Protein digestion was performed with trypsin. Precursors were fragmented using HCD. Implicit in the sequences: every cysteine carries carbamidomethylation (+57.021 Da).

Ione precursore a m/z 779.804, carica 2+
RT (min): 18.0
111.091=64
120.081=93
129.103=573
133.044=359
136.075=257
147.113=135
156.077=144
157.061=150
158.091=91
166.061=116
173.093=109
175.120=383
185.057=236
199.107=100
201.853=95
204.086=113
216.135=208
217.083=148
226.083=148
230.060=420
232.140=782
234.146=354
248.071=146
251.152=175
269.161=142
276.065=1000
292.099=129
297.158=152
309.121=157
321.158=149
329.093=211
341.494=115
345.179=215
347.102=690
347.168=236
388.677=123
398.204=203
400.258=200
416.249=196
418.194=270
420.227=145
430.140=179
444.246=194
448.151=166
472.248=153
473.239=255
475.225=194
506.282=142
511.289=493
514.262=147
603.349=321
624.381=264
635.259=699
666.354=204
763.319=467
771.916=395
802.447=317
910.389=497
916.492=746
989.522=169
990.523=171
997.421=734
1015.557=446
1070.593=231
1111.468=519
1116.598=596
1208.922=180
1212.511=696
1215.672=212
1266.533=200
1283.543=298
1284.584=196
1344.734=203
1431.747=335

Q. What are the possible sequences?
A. CDATNSFQCQDGR, firm

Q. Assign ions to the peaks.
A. {"120.08": "F immonium", "133.04": "a1", "158.09": "y1-NH3", "173.09": "int(AT)", "175.12": "y1", "232.14": "y2", "248.07": "a2", "276.07": "b2", "329.09": "b3-H2O", "347.10": "b3", "347.17": "y3", "430.14": "b4-H2O", "448.15": "b4", "475.23": "y4", "635.26": "y5", "763.32": "y6", "910.39": "y7", "997.42": "y8", "1111.47": "y9", "1212.51": "y10", "1266.53": "y11-NH3", "1283.54": "y11"}
Likely co-fragmented peptide: KSEVTVNAQLQQSK [z=2] - y1 147.11, b2 216.14, y2 234.15, b3 345.18, b4 444.25, y5 603.35, y7 802.45, y8 916.49, y9 1015.56, b10 1070.59, y10 1116.60, y11 1215.67, y13 1431.75